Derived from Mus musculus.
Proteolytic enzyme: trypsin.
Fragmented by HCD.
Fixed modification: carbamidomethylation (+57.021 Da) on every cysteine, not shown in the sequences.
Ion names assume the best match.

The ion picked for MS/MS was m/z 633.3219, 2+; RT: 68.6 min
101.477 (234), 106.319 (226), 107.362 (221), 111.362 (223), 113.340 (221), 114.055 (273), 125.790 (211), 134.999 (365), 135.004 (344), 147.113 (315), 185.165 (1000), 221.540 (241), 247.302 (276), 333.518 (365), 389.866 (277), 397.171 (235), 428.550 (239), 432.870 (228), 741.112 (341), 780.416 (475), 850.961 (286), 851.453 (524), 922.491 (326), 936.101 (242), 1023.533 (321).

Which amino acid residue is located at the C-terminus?
Lysine, i.e. K.

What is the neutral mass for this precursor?
1264.629 Da, from (m/z − 1.00728) × 2.

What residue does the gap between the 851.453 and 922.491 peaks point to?
Gap of 71.038 observed, consistent with residue mass 71.037 for alanine (A).

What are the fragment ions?
b1 = 114.055 | y1 = 147.113 | b4-18 = 397.171 | y6 = 780.416 | y7 = 851.453 | y8 = 922.491 | y9 = 1023.533

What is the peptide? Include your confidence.
[+42.0106]-AETAAGLCRFK [99%]